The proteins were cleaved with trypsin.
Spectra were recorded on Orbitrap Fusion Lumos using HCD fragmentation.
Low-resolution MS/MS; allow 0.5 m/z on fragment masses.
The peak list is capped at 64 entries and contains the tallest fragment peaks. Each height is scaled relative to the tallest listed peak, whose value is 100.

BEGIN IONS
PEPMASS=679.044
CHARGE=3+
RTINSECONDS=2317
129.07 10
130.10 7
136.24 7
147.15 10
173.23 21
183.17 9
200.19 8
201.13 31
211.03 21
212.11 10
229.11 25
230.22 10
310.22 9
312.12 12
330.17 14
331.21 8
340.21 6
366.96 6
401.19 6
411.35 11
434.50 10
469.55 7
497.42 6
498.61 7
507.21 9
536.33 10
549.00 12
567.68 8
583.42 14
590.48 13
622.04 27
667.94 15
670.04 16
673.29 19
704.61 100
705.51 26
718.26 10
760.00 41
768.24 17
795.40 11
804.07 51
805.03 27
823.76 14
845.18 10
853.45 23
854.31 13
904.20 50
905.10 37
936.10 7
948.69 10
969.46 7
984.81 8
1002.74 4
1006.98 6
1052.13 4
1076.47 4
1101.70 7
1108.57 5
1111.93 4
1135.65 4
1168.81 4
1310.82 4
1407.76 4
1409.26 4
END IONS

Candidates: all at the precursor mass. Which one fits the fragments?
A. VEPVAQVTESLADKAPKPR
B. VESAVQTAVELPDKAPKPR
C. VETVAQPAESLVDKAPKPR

C; VETVAQPAESLVDKAPKPR. The number of matched b and y ions is 6 for A, 5 for B and 12 for C.

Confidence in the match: near certain, 99%
Matched peaks:
mz,ion
497.42,y4
1310.82,y12
1407.76,y13 +P
704.61,y13²⁺
804.07,y15²⁺ +AQ
536.33,y15³⁺
853.45,y16²⁺ +V
904.20,y17²⁺ +T
229.11,b2 +VE
330.17,b3 +T
211.03,b2-H2O
312.12,b3-H2O
411.35,b4-H2O
1108.57,b11-NH3
201.13,a2
401.19,a4
507.21,b10²⁺ or y14-NH3³⁺
673.29,precursor-H2O³⁺